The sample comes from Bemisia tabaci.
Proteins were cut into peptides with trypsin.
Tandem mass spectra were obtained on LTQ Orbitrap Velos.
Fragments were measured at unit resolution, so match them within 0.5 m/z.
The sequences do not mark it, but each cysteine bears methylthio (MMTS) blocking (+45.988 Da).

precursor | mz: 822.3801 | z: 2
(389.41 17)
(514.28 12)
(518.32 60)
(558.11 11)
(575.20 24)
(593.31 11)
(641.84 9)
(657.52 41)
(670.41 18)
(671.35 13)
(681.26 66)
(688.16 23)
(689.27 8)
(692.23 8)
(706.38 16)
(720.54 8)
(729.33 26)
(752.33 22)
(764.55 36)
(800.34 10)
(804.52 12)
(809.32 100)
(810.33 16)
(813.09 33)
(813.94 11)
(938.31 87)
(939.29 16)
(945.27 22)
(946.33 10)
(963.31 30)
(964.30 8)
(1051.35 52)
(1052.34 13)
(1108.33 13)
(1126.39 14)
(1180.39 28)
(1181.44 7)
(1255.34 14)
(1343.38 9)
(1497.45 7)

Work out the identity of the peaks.
518.32 is y4; 681.26 is y5 +Y; 752.33 is y6 +A; 809.32 is y7 +G; 938.31 is y8 +E; 1051.35 is y9 +I; 1180.39 is y10 +E; 1343.38 is y11 +Y; 729.33 is y12(2+) +N; 593.31 is b5; 706.38 is b6 +I; 963.31 is b9 +EGA; 1126.39 is b10 +Y; 1255.34 is b11 +E; 1497.45 is b13 +NQ; 720.54 is y12-H2O(2+); 575.20 is b5-H2O; 688.16 is b6-H2O; 945.27 is b9-H2O; 1108.33 is b10-H2O; 813.09 is prec-H2O(2+); 810.33 is y7 13C; 939.29 is y8 13C; 964.30 is b9 13C; 1052.34 is y9 13C; 1181.44 is y10 13C

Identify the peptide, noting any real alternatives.
SVNYEIEGAYENQK - 99%

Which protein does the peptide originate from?
Apolipophorins (BEMITA_LOCUS5570, A0A9P0F084), residues 1287 to 1300; it is shared, with other genes numbering 1.